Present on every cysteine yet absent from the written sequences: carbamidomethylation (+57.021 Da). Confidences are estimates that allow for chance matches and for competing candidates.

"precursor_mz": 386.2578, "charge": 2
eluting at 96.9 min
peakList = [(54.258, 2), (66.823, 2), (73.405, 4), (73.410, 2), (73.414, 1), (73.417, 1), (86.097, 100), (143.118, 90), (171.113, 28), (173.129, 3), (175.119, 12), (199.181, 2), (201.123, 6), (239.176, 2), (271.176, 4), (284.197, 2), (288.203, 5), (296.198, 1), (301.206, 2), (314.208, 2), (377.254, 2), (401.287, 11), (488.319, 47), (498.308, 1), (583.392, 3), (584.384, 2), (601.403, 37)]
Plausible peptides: {"GLLSLLR": "65%", "GLLSILR": "30%"}
These differ only by I and L, which have the same mass.
Observed mass: 770.501 Da
Peak assignments (best match): 86.10: imm L/I, 143.12: a2, 171.11: b2, 173.13: int LS-CO, 175.12: y1, 201.12: int LS, 271.18: y2-NH3, 284.20: b3, 288.20: y2, 296.20: int LLS-H2O, 301.21: y5++, 314.21: int LLS, 377.25: prec-H2O++, 401.29: y3, 488.32: y4, 583.39: y5-H2O, 601.40: y5

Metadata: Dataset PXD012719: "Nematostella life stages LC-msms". The biological source of the sample is Nematostella vectensis. The digest was prepared with trypsin. Data were collected with HCD fragmentation on Q Exactive.